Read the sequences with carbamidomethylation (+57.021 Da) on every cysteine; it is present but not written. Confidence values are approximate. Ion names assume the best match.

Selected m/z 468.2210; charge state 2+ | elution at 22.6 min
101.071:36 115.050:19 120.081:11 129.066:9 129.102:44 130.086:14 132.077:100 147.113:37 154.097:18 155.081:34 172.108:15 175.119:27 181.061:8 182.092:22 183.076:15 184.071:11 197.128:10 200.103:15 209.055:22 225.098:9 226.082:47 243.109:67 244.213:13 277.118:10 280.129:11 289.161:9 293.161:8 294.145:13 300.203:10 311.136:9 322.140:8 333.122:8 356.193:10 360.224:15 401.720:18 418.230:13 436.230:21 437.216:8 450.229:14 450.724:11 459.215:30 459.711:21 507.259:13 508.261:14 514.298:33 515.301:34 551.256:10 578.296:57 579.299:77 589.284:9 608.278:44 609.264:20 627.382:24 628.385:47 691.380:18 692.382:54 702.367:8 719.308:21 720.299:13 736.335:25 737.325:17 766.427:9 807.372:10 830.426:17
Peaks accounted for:
y1 +R: 175.119
y2 +N: 289.161
y3 +F: 436.230
y4 +D: 551.256
y5 +G: 608.278
y6 +Q: 736.335
y7 +A: 807.372
b2 +QA: 200.103
y6-NH3: 719.308
b2-H2O: 182.092
b2-NH3: 183.076
b3-NH3: 311.136
a1: 101.071
a2: 172.108
prec-H2O^2: 459.215
prec-NH3^2: 459.711
imm. F: 120.081
Matches:
#1 QAQGDFNR	99%
PTMs: none; Calculated mass: 934.4257 Da; Share of listed intensity explained: 24%; Bonds covered: 7 of 7; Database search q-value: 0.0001; Observed mass: 934.427 Da
Apparently also in the isolation window: NQIAM[Oxidation]NVK, 2+, precursor 467.25. Ions: y1 147.113, b2 243.109, b3 356.193, y3 360.224, y4 507.259, y5 578.296, y6 691.380

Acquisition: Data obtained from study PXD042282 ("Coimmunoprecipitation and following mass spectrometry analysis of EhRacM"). This one is from Entamoeba histolytica HM-1:IMSS. Proteolysis was carried out with trypsin. Instrument | Orbitrap Fusion Lumos.